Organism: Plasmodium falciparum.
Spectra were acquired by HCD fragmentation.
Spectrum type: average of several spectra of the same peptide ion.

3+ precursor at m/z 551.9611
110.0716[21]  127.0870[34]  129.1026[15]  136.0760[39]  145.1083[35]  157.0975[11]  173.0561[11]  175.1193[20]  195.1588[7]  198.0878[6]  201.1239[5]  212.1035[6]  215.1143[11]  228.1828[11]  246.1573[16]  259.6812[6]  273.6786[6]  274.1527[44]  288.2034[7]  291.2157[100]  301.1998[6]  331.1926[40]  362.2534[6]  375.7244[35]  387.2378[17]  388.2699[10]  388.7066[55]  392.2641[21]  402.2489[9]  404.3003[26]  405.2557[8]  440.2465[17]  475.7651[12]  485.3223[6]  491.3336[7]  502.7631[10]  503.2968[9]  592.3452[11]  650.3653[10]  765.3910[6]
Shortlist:
  [iTRAQ4plex]-K[iTRAQ4plex]EDDIDFTNLR	99%
Molecular formula: C66[13C]6H116N18[15N]2O24 | Theoretical neutral mass: 1652.8613 Da | Share of listed intensity explained: 28% | Cleavages seen: 9 of 10 | Protein: Uncharacterized protein PF3D7_1120000 (PF11_0207, Q8IIG7) | Position in protein: 127-137 | Order not shown by the fragments: K1-E2
Marked peaks: 145.1083 cleaved tag | 175.1193 y1 | 273.6786 b2++ | 288.2034 y2 | 331.1926 b3++ | 388.7066 b4++ | 402.2489 y3 | 502.7631 b6++ | 503.2968 y4 | 650.3653 y5 | 765.3910 y6